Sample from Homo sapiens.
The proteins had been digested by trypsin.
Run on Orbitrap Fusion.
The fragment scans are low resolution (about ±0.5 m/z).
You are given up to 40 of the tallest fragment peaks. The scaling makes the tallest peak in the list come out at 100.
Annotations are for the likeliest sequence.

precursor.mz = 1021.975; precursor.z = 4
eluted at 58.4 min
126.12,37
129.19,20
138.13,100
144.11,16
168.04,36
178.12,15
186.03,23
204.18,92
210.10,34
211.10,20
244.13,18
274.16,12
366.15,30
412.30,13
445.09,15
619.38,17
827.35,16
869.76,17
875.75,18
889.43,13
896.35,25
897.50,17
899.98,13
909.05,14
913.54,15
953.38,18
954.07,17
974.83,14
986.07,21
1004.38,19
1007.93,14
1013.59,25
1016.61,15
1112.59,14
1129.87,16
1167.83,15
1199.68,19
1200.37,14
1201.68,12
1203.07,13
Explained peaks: 619.38 is y5, 896.35 is y7 +NY, 1112.59 is y9 +SE, 274.16 is b2 +SW, 875.75 is b23+++, 1199.68 is y10 or a10, 897.50 is y7 isotope
Proposed sequence: SWSLLHTEC[Carbamidomethyl]LPEIC[Carbamidomethyl]AGPHLPHSTVYSSENYSGWNR, low, 60%
Precursor neutral mass: 4083.871 Da